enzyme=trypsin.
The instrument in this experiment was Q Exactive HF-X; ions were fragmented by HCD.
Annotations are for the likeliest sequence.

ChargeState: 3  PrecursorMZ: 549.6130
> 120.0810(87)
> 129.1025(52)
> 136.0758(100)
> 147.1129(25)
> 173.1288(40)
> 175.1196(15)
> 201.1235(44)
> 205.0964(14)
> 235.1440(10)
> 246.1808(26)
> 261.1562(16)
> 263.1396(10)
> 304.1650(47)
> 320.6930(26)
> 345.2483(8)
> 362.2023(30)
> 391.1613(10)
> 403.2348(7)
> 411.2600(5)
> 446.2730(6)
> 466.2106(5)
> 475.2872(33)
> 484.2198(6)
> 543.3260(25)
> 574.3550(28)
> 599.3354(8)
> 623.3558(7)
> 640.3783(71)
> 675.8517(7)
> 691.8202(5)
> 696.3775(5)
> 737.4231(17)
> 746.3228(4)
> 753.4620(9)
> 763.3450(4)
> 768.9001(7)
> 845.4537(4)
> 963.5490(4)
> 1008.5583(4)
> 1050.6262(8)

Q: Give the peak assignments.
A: 136.0758 = imm Y, 120.0810 = imm F, 129.1025 = y1-H2O, 475.2872 = y4, 362.2023 = y3, 574.3550 = y5, 147.1129 = y1, 737.4231 = y6, 261.1562 = y2, 205.0964 = GF internal, 235.1440 = YV-CO internal, 263.1396 = YV internal, 391.1613 = NEF internal, 763.3450 = b7, 746.3228 = b7-NH3

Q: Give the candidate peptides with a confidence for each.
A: LNEFMAGFYVITNK
Confidence: firm
Next best: n/a

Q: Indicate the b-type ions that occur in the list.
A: b7.

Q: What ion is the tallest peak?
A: The ion observed at m/z 136.0758 is imm Y. It represents the immonium ion of tyrosine.

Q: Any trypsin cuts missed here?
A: There are none.

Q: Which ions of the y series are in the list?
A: y1, y2, y3, y4, y5 and y6.